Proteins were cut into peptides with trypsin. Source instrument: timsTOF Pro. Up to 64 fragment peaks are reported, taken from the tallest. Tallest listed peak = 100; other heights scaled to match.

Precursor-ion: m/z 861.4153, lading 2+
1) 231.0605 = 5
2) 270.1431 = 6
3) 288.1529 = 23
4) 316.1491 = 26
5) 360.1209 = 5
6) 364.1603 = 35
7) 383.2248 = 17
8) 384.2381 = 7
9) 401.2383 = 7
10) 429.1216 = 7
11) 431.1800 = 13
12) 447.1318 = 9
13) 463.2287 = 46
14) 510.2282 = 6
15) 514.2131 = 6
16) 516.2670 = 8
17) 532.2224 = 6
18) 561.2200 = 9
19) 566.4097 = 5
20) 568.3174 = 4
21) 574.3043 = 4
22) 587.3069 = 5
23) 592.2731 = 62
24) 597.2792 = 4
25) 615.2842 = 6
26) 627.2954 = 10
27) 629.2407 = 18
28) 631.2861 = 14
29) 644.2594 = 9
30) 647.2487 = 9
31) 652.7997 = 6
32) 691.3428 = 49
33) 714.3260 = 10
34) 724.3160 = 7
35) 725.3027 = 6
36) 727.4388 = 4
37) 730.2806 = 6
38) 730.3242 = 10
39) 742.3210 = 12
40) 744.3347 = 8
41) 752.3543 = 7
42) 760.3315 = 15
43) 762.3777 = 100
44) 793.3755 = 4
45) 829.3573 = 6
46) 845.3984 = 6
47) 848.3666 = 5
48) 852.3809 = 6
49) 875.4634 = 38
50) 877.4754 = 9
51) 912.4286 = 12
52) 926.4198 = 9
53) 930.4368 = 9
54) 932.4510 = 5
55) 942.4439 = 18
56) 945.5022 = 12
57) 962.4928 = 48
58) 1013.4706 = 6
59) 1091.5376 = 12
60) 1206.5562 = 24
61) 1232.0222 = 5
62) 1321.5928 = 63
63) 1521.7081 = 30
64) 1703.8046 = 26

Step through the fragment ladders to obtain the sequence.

With m/z 861.4153 and charge 2+, the precursor has a neutral mass of 1720.816 Da.

y ions, from the C-terminus, starting at water plus a proton (19.018):
y? 364.1603: +345.1425 = a stretch that the mass alone does not identify
y? 463.2287: +99.0684 = V
y? 592.2731: +129.0444 = E
y? 691.3428: +99.0697 = V
y? 762.3777: +71.0349 = A
y? 875.4634: +113.0857 = L/I
y? 962.4928: +87.0294 = S
y? 1091.5376: +129.0448 = E
y? 1206.5562: +115.0186 = D
y? 1321.5928: +115.0366 = D
y? 1521.7081: +200.1153 = tentatively L/I + S, or T + V, order unknown
The whole peptide (MH+) lies 200.12 above the last y ion, matching tentatively L/I + S, or T + V, order unknown

Here is the b series, read from the N-terminus and starting from a proton (1.007):
b? 288.1529: +287.1456 = tentatively M + R, or T + W, order unknown
b? 401.2383: +113.0854 = L/I
b? 516.2670: +115.0287 = D
b? 631.2861: +115.0191 = D
b? 760.3315: +129.0454 = E

Joining the ladders at b 288.1529 and y 1521.7081: 87.03 = S

The steps fix [200.12 Da]SLDDESLAVEV[345.1425 Da], where a mass stands for residues that they leave open. Any L could be I.

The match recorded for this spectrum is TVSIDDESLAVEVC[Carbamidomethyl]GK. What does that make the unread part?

TV accounts for the 200.12 gap (calc. 200.116).
C[Carbamidomethyl]GK accounts for the 345.1425 gap (calc. 345.147).
Its calculated mass is 1720.819 Da, and the precursor gives 1720.816.

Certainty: firm, 99%
What each peak is:
mz,ion
364.1603,y(3)
463.2287,y(4)
592.2731,y(5)
691.3428,y(6)
762.3777,y(7)
875.4634,y(8)
962.4928,y(9)
1091.5376,y(10)
1206.5562,y(11)
1321.5928,y(12)
1521.7081,y(14)
288.1529,b(3)
401.2383,b(4)
516.2670,b(5)
631.2861,b(6)
760.3315,b(7)
752.3543,y(14)-H2O++
270.1431,b(3)-H2O
383.2248,b(4)-H2O
742.3210,b(7)-H2O
829.3573,b(8)-H2O
942.4439,b(9)-H2O
1013.4706,b(10)-H2O
231.0605,int(DD)
316.1491,int(SID)
447.1318,int(DDES)